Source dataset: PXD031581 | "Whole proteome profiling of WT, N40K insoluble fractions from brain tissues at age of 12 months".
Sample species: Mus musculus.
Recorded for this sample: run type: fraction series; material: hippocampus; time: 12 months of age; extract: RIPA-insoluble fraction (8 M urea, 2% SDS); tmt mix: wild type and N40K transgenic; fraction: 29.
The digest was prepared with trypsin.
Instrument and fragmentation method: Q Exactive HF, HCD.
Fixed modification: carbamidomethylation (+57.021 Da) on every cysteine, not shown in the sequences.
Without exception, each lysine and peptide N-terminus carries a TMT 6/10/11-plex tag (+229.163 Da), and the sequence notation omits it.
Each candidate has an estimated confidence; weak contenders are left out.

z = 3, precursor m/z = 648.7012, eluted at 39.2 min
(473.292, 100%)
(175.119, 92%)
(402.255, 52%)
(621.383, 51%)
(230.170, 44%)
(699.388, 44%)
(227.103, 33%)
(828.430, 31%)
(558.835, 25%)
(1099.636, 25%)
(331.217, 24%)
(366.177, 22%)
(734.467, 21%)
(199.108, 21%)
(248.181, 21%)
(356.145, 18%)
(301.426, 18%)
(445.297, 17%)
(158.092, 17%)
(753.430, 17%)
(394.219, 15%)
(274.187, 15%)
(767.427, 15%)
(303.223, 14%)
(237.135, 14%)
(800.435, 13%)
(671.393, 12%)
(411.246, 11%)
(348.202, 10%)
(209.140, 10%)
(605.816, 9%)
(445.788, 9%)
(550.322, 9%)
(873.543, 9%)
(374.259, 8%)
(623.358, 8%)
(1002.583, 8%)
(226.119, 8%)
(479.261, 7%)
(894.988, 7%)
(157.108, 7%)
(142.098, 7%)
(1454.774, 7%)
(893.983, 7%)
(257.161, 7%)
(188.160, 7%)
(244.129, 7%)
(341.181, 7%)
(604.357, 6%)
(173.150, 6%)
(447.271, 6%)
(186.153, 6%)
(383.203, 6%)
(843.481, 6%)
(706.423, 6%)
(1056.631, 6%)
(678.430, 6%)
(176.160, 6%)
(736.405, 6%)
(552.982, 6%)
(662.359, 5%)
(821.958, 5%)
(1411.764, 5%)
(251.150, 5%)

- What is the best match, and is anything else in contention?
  {"TAAPEEPERLPLHVR": "very strong, 99%"}

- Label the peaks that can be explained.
  157.108 is y1-H2O; 158.092 is y1-NH3; 175.119 is y1; 199.108 is int. PE-CO; 209.140 is int. HV-CO; 227.103 is int. PE; 230.170 is tag ion; 237.135 is int. HV; 251.150 is int. LH; 257.161 is y2-NH3; 274.187 is y2; 303.223 is a1; 331.217 is b1; 348.202 is int. PLH; 356.145 is int. PEE; 374.259 is a2; 383.203 is int. PER; 394.219 is y3-NH3; 402.255 is b2; 411.246 is y3; 445.297 is a3; 445.788 is y7^2+; 447.271 is int. PLHV; 473.292 is b3; 550.322 is y9-NH3^2+; 558.835 is y9^2+; 604.357 is y5-NH3; 605.816 is b9^2+; 621.383 is y5; 623.358 is y10^2+; 662.359 is b10^2+; 671.393 is a5; 699.388 is b5; 706.423 is int. PERLPL; 734.467 is y6; 736.405 is y12^2+; 767.427 is b12^2+; 800.435 is a6; 828.430 is b6; 873.543 is y7-NH3; 1002.583 is y8-NH3; 1099.636 is y9-NH3; 1454.774 is y12-NH3

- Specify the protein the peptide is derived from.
  SH3 and multiple ankyrin repeat domains protein 1 (Shank1, D3YZU1), residues 1485 to 1499.